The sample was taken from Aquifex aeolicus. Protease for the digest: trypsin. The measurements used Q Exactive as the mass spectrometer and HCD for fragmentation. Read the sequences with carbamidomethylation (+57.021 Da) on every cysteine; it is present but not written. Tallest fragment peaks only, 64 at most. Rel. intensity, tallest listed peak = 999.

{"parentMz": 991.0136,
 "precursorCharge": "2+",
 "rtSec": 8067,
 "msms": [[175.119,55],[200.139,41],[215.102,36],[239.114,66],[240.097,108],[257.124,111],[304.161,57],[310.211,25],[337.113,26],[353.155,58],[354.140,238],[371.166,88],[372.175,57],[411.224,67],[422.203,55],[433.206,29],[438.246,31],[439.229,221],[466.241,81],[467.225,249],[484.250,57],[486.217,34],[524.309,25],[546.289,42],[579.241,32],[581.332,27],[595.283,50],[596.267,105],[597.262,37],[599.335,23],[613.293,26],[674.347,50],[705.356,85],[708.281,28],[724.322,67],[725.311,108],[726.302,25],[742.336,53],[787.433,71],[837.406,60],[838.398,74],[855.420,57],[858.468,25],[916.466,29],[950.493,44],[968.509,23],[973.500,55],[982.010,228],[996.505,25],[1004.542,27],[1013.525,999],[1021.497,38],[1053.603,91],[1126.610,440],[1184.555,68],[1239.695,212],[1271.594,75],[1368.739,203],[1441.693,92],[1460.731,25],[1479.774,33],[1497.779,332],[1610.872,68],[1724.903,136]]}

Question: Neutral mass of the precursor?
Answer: It is 1980.013 Da, since (m/z − 1.00728) × 2 gives that value.

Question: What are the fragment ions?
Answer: y1 175.119; b2-H2O 239.114; b2-NH3 240.097; b2 257.124; y2 304.161; b3-H2O 353.155; b3-NH3 354.140; b3 371.166; internal IEE 372.175; y3 433.206; b4-H2O 466.241; b4-NH3 467.225; b4 484.250; internal NIEE 486.217; y4 546.289; internal PELQL 581.332; b5-H2O 595.283; b5-NH3 596.267; b5 613.293; y5 674.347; b6-H2O 724.322; b6-NH3 725.311; b6 742.336; y6 787.433; b7-H2O 837.406; b7-NH3 838.398; b7 855.420; y7 916.466; b8-H2O 950.493; b8 968.509; p-H2O++ 982.010; y8-NH3 996.505; y8 1013.525; y9 1126.610; y10 1239.695; y11 1368.739; y12-H2O 1479.774; y12 1497.779; y13 1610.872; y14 1724.903

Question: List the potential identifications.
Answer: QQNIEEILPELQLEER
P(correct): 99%

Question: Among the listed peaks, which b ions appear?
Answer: b2, b3, b4, b5, b6, b7 and b8.